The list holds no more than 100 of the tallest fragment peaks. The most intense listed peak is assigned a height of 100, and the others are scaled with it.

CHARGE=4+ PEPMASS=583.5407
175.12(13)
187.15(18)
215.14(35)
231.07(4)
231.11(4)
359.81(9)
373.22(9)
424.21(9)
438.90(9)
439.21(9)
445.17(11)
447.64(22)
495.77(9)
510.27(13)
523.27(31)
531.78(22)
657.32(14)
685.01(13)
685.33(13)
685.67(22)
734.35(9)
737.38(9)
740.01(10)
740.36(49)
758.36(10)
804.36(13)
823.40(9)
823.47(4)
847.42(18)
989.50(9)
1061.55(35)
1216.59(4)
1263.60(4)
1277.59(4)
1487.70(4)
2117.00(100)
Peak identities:
- y1 +R, 175.12
- y3 +PT, 373.22
- y4 +H, 510.27
- y5 +M[+15.9949], 657.32
- y10, 1216.59
- y14++, 823.40
- y19, 2117.00
- y20+++ +T, 740.01
- b2 +IT, 215.14
Putative peptide: ITGGNDKQGFPM[+15.9949]KQGVM[+15.9949]HPTR, high
Modifications: oxidation on M12 and oxidation on M17; Elemental formula: C98H159N31O31S2; Explained intensity: 36%; Bonds covered: 8 of 20; Precursor neutral mass: 2330.134 Da

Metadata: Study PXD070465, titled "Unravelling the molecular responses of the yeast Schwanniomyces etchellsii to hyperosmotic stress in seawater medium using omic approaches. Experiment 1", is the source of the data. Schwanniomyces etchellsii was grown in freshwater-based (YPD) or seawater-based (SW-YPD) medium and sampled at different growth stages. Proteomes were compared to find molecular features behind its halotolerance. Sample conditions: organism: Schwanniomyces etchellsii; strain: CECT 11406; material: yeast cells. Digested with trypsin. Note that the instrument was TripleTOF 6600+.